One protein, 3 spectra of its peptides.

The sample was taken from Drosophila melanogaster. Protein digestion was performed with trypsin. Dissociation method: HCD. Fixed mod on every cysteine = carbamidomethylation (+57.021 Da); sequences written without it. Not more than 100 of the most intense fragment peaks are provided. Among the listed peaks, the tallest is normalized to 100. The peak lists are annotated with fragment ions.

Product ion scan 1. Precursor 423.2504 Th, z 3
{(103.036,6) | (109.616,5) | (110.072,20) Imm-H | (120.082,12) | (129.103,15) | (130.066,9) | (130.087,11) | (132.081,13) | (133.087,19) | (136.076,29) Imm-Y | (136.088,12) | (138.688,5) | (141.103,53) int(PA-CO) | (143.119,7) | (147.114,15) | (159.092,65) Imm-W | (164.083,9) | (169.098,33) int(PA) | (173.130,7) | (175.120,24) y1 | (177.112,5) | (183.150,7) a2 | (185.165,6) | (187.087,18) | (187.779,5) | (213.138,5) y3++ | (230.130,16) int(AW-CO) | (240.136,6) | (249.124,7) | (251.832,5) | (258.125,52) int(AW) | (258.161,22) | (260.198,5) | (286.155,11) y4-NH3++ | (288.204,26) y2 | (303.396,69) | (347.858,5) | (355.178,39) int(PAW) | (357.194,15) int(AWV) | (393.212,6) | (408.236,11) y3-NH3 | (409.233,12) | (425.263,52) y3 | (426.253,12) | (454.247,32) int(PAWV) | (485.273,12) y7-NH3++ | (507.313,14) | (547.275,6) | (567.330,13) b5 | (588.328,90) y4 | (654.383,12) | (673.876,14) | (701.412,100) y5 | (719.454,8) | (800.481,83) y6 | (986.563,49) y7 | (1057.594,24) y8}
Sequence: IPAWVLYHIR (confidence 99%)

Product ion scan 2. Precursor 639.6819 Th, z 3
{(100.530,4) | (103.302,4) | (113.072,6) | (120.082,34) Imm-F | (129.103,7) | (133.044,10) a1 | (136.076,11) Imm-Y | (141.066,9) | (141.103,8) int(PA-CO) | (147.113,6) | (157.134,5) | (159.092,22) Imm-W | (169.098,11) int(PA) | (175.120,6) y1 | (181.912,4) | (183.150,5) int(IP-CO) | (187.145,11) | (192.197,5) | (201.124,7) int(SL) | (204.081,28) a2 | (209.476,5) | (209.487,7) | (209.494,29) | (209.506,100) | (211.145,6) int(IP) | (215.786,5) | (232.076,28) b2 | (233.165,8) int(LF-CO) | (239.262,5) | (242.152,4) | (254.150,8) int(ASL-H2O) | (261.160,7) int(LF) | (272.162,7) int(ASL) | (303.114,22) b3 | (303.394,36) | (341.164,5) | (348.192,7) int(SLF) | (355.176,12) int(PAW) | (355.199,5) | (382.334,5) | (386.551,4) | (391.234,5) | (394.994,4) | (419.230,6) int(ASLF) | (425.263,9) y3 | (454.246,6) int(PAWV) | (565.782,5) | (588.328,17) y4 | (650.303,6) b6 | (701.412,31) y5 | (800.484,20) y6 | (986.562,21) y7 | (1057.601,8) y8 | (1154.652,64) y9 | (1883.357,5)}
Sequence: CAASLFIPAWVLYHIR (confidence 99%)

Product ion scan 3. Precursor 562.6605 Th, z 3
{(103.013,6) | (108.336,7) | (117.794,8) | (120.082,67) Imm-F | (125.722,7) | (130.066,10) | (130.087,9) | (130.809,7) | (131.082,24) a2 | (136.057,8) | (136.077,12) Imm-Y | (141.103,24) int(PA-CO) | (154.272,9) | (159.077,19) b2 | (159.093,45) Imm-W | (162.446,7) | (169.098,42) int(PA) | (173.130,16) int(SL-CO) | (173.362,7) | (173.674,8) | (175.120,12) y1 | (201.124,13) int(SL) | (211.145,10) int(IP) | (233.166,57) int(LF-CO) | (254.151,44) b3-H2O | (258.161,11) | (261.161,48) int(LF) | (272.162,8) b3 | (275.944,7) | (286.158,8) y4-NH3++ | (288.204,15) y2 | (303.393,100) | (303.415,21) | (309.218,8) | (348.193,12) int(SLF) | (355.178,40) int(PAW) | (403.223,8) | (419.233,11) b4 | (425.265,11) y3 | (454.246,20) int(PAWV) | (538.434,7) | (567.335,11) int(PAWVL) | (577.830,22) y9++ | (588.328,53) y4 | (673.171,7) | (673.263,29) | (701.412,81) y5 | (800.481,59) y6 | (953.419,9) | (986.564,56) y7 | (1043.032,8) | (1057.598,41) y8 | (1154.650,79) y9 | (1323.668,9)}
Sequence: ASLFIPAWVLYHIR (confidence 99%)

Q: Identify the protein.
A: Cytochrome c oxidase subunit 8, isoform A (COX8, Q9VP19).

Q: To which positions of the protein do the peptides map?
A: CAASLFIPAWVLYHIR (47-62), ASLFIPAWVLYHIR (49-62), IPAWVLYHIR (53-62).

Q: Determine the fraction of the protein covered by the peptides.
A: Sequence coverage: 16/68 residues, 24%.